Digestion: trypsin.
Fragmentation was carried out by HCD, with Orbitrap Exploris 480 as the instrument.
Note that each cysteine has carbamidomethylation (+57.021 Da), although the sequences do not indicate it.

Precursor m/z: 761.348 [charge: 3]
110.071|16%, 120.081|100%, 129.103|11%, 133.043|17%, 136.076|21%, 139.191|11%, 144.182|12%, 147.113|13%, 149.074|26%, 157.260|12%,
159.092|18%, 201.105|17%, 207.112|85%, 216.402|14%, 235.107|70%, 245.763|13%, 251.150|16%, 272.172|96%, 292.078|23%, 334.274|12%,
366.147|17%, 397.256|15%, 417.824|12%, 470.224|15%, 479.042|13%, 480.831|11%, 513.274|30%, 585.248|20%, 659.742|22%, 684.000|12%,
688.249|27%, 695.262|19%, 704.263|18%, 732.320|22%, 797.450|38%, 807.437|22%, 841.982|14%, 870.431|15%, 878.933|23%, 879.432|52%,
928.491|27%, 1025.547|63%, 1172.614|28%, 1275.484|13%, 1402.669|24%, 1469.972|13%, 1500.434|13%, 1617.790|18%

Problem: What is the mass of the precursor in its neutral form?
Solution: 2281.022 Da, obtained as 3 × (m/z − 1.00728).

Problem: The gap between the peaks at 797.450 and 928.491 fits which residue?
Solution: The gap amounts to 131.041; the matching residue is methionine (M) at residue mass 131.040.

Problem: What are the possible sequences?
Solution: SFMCPSGIDDFPMATIDHIK (0.99)

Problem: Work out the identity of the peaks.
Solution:
Imm-H: 110.071
Imm-F: 120.081
y1-H2O: 129.103
Imm-C(cam): 133.043
y1: 147.113
a2: 207.112
b2: 235.107
int HI: 251.150
int MC: 292.078
b3: 366.147
y3: 397.256
int PSGID: 470.224
y9++: 513.274
int PSGIDD: 585.248
y7: 797.450
y16++: 878.933
y8: 928.491
y9: 1025.547
y10: 1172.614
y12: 1402.669

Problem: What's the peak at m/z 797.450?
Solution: The identity of the m/z 797.450 peak is y7: the last 7 residues (ATIDHIK), charge 1+.

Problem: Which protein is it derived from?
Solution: allantoinase (LOC100810258, I1M261, Glycine max), residues 201 to 220.

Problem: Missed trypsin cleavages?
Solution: No, none.

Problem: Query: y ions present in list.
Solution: y1, y3, y7, y8, y9, y10, y12 and y16.